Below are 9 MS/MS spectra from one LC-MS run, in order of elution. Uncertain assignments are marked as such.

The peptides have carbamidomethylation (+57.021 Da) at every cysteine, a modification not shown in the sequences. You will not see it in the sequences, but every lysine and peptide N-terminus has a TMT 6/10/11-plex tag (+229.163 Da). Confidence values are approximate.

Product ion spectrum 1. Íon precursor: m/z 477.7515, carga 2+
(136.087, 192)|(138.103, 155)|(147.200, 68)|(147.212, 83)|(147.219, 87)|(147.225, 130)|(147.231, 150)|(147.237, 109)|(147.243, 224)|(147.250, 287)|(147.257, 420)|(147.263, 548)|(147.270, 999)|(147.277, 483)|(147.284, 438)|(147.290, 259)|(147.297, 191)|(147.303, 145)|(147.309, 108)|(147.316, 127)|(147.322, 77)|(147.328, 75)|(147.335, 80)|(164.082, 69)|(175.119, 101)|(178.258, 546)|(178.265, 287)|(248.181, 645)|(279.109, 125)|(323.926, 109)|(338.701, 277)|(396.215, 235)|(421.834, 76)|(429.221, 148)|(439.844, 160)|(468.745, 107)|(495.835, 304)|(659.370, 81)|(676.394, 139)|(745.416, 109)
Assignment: unassigned
Precursor neutral mass: 953.488 Da

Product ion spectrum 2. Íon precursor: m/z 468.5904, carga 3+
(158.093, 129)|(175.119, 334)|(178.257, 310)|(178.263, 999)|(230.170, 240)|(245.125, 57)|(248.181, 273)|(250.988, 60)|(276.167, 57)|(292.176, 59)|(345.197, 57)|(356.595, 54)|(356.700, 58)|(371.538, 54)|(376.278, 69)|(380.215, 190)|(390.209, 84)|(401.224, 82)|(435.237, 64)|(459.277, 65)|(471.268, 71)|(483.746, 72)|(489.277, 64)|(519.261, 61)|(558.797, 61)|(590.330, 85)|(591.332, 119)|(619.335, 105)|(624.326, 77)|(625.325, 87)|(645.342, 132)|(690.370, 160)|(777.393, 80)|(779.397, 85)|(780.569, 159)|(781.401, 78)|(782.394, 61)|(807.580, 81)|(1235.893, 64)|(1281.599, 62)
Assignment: AASADRNVQSR (prob. 95%)
Molecular formula: C53[13C]4H99N20[15N]O20; Precursor mass error: +1.0 ppm; Precursor neutral mass: 1402.749 Da
Fragment annotation: {"y1-NH3": 158.093, "y1": 175.119, "intact tag": 230.170, "y2-NH3": 245.125, "y6 2+": 380.215, "y3": 390.209, "b6 2+": 401.224, "b3": 459.277, "y4-H2O": 471.268, "y4": 489.277, "b5": 645.342}

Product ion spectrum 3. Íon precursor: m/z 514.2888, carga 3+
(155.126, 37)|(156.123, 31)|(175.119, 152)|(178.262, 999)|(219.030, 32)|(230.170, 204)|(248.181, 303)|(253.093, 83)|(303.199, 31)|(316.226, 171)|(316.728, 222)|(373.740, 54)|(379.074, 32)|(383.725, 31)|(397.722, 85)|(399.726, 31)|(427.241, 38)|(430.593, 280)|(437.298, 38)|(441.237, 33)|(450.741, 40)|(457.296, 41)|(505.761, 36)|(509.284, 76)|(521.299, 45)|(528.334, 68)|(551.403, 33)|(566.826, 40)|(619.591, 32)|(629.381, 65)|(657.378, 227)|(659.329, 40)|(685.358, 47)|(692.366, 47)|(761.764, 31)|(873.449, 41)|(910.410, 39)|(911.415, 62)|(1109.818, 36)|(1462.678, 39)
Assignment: unassigned
Precursor neutral mass: 1539.845 Da

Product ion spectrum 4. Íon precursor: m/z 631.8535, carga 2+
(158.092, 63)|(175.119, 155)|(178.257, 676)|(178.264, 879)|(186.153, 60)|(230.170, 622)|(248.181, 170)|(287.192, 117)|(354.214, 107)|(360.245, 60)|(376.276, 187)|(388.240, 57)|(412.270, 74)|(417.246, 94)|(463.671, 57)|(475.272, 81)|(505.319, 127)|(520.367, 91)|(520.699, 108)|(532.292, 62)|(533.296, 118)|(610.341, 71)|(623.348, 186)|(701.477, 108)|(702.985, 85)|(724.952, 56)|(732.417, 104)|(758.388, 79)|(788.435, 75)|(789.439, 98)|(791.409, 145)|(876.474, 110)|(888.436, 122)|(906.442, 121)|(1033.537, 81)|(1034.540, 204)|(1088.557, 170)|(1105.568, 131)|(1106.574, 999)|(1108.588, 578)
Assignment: GTSGPEEK (prob. 85%); or another sequence or form (prob. 15%)
Molecular formula: C48[13C]8H93N11[15N]2O19; Precursor mass error: +0.4 ppm; Precursor neutral mass: 1261.692 Da
Fragment annotation: {"intact tag": 230.170, "b1": 287.192, "a2": 360.245, "y1": 376.276, "b2": 388.240, "b3": 475.272, "y2": 505.319, "b4": 532.292, "b6": 758.388, "y5": 788.435}

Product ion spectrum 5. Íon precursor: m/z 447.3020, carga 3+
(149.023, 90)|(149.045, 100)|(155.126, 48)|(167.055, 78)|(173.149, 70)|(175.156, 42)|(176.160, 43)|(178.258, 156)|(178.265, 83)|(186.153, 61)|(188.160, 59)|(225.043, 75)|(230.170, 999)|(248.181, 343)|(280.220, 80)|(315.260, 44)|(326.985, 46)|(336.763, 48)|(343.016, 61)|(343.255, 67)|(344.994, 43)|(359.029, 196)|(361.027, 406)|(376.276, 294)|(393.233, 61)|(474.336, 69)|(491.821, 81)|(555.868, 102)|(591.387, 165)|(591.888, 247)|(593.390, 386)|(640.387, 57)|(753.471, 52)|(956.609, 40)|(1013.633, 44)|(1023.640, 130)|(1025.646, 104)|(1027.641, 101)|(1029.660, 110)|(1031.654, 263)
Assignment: unknown
Precursor neutral mass: 1338.884 Da

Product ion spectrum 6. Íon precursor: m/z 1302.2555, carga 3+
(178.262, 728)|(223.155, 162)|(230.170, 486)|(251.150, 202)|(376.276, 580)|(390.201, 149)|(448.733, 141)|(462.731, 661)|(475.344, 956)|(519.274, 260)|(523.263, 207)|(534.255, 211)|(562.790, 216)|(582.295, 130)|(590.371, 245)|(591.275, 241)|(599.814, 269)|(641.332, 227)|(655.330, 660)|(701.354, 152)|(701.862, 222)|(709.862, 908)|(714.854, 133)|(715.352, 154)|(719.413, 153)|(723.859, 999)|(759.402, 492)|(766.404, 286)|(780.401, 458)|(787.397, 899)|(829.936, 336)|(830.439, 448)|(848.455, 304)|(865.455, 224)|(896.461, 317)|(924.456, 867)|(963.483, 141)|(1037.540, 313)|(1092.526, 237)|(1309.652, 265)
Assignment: unassigned
Precursor neutral mass: 3903.745 Da

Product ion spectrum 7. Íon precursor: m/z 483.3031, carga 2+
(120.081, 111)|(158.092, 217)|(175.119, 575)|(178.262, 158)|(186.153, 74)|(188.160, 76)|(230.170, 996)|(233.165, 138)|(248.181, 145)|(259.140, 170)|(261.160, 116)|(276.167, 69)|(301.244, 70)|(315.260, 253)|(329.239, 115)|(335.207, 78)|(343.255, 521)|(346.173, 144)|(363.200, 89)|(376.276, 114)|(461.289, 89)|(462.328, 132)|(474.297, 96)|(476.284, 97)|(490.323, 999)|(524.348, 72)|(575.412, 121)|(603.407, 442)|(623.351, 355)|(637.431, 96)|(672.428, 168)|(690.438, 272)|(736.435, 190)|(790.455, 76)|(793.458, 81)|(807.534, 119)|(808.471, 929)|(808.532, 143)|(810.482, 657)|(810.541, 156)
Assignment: not identified
Precursor neutral mass: 964.592 Da

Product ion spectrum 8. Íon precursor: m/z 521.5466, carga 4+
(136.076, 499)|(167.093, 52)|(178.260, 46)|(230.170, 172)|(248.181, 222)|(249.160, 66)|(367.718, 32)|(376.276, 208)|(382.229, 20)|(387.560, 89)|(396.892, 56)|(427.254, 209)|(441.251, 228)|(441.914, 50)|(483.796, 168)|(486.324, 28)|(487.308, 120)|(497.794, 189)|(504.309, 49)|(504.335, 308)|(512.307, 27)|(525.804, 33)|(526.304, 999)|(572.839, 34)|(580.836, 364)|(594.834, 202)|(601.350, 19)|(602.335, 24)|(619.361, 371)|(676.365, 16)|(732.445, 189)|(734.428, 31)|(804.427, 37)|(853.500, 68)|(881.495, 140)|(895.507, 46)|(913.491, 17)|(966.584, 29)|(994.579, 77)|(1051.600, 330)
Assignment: no peptide assigned
Precursor neutral mass: 2082.157 Da

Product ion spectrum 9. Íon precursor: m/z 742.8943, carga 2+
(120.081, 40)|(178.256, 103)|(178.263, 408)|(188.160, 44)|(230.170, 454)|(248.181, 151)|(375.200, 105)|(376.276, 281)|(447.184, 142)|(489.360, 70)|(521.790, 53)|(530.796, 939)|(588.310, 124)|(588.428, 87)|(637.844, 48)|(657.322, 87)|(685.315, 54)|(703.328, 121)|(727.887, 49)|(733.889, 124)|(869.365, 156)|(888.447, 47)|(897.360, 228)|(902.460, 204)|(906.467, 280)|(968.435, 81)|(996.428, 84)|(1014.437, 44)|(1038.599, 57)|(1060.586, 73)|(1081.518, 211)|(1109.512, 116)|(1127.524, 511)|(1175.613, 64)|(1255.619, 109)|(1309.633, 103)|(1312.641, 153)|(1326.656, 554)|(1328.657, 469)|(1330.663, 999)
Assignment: not identified
Precursor neutral mass: 1483.774 Da

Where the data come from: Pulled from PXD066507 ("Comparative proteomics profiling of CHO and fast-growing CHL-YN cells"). Sample organism: Cricetulus griseus. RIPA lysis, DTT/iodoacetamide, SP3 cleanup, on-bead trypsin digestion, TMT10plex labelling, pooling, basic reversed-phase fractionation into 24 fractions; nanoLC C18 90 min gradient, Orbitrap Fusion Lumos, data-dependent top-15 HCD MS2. Experimental condition: tmt channels: CHO-K1-IgG cells, CHL-YN-IgG cells, lung tissue (triplicates); fraction: 23. Cleaved with trypsin. Mass spectrometer Orbitrap Fusion Lumos, fragmentation HCD.